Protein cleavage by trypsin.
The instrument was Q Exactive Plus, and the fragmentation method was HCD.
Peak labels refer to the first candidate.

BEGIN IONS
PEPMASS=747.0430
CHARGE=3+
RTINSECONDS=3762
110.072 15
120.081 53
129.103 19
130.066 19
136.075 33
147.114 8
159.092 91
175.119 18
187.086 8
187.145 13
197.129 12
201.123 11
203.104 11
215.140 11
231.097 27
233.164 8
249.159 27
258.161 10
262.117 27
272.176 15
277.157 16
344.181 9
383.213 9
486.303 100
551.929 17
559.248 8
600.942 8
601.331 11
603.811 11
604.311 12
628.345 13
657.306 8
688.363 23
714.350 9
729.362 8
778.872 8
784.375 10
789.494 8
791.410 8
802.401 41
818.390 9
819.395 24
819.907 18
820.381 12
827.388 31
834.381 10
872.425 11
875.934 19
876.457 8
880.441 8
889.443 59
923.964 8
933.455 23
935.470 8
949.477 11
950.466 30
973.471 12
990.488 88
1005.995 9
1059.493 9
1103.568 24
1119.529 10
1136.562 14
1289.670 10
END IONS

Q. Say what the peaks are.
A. {"175.119": "y1", "486.303": "y4", "601.331": "y5", "688.363": "y6", "802.401": "y7", "889.443": "y8", "990.488": "y9", "1103.568": "y10", "1289.670": "y11", "277.157": "b2", "950.466": "b9", "1136.562": "b10", "872.425": "y8-NH3", "973.471": "y9-NH3", "880.441": "y16-H2O++", "559.248": "b5-NH3", "834.381": "b8-NH3", "933.455": "b9-NH3", "1119.529": "b10-NH3", "249.159": "a2", "187.145": "IT-CO internal", "197.129": "IT-H2O internal", "215.140": "IT internal", "262.117": "NF internal", "120.081": "immonium F", "136.075": "immonium Y", "159.092": "immonium W"}

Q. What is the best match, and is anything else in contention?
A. IYANNFAGVWITSNSDPTIR
Estimated probability: 0.99

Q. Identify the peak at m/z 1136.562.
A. m/z: 1136.562 | Ion: b10 | Description: the first 10 residues (IYANNFAGVW), charge 1+

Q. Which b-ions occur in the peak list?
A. b2, b9 and b10.

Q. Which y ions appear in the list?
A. y1, y4, y5, y6, y7, y8, y9, y10 and y11.

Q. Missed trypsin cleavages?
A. Zero.